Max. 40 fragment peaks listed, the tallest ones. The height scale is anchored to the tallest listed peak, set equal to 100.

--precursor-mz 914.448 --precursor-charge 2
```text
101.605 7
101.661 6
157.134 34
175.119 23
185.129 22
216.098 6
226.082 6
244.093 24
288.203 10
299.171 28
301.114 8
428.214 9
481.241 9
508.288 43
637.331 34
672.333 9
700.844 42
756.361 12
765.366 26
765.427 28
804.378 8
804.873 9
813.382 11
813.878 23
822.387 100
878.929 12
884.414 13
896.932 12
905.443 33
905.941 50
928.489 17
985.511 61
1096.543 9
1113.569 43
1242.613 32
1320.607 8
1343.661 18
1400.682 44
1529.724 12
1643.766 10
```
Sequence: AINEGTEQGYKEGYLR
Confidence: confident, 99%
Alternative assignments: n/a
Elemental formula: C79H122N22O28; Calculated mass: 1826.8799 Da; Intensity explained: 93%; Cleavages seen: 14 of 15; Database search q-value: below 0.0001; Source protein: Fumarate hydratase class I / tartrate dehydratase, alpha subunit (SMUL_1680, A0AA86ANP5); Organism: Sulfurospirillum multivorans; Observed mass: 1826.881 Da; Residues whose order the peaks leave open: G13-Y14
Fragment assignments: {"175.119": "y1", "288.203": "y2", "508.288": "y4", "637.331": "y5", "765.427": "y6", "928.489": "y7", "985.511": "y8", "1113.569": "y9", "1242.613": "y10", "1343.661": "y11", "672.333": "y11^2", "1400.682": "y12", "700.844": "y12^2", "1529.724": "y13", "765.366": "y13^2", "1643.766": "y14", "822.387": "y14^2", "878.929": "y15^2", "185.129": "b2", "299.171": "b3", "428.214": "b4", "1320.607": "b12", "1096.543": "y9-NH3", "756.361": "y13-H2O^2", "813.382": "y14-H2O^2", "813.878": "y14-NH3^2", "157.134": "a2", "905.443": "precursor-H2O^2", "905.941": "precursor-NH3^2", "216.098": "internal-NE-CO", "226.082": "internal-NE-H2O", "244.093": "internal-NE", "301.114": "internal-NEG"}

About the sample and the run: Species listed for the study: Sulfurospirillum multivorans and Sulfurospirillum cavolei NBRC 109482. Conditions of this sample: material: cells; extract: crude extract, short SDS gel cleanup. Cleaved with trypsin. Instrument: Orbitrap Fusion (fragmentation by HCD).